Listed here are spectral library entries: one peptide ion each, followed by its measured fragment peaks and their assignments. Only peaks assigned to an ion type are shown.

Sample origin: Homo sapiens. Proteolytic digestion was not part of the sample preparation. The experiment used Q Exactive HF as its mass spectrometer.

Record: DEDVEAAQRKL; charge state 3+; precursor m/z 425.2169
88.040 15 a1+
102.056 21 imm. E
132.102 7 y1+
173.092 23 int EA-CO
187.108 48 int DV-CO
200.140 5 y3-NH3++
201.088 28 int EA
201.124 7 int VE-CO
215.103 18 int DV
217.083 68 a2+
229.118 5 int VE
245.078 27 b2+
272.125 7 int EAA
344.146 10 int EDV
360.103 6 b3+
416.298 6 y3+
544.359 12 y4+
615.396 34 y5+
686.433 94 y6+
797.459 55 y7-H2O+
815.476 92 y7+
914.542 48 y8+
1029.571 100 y9+
Est. probability: 0.99

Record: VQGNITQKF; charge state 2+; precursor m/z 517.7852
72.082 100 imm. V
84.045 5 imm. Q-NH3
84.081 18 imm. K-NH3
86.097 17 imm. L/I
101.072 4 imm. Q
120.081 9 imm. F
166.087 4 y1+
172.072 3 int GN
186.088 3 int QG
200.140 5 a2+
211.108 20 b2-NH3+
228.135 30 b2+
230.114 11 int TQ
257.161 7 a3+
285.156 8 b3+
294.182 16 y2+
358.208 5 int TQK
386.204 5 int GNIT
399.199 3 b4+
405.213 5 y3-NH3+
422.240 7 y3+
512.282 3 b5+
523.288 17 y4+
789.422 4 y7-H2O+
790.412 3 y7-NH3+
807.437 46 y7+
918.470 14 y8-NH3+
935.498 4 y8+
Est. probability: 0.99

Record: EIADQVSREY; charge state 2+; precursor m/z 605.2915
86.097 8 imm. L/I
101.072 6 imm. Q
136.076 6 imm. Y
159.077 5 int AD-CO
187.072 14 int AD
215.140 60 a2+
225.124 8 b2-H2O+
243.134 14 b2+
293.113 6 y2-H2O+
296.160 10 b3-H2O+
411.187 12 b4-H2O+
467.227 9 y3+
554.259 55 y4+
653.326 58 y5+
764.362 9 y6-NH3+
781.385 51 y6+
896.411 51 y7+
967.447 100 y8+
Est. probability: 0.99

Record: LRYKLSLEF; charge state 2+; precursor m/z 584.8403
84.045 10 imm. E-H2O
84.081 19 imm. K-NH3
86.097 100 imm. L/I
102.056 11 imm. E
120.081 53 imm. F
136.076 21 imm. Y
166.087 34 y1+
173.129 19 int LS-CO
201.124 19 int LS
215.140 14 int LE-CO
243.134 12 int LE
253.166 10 b2-NH3+
270.193 7 b2+
277.119 52 y2-H2O+
295.129 6 y2+
328.716 9 b5-H2O++
561.352 13 b4+
656.422 6 b5-H2O+
674.436 23 b5+
743.456 12 b6-H2O+
761.467 24 b6+
846.558 94 a7+
856.541 12 b7-H2O+
874.554 63 b7+
975.598 54 a8+
985.581 15 b8-H2O+
1003.594 76 b8+
Est. probability: 0.99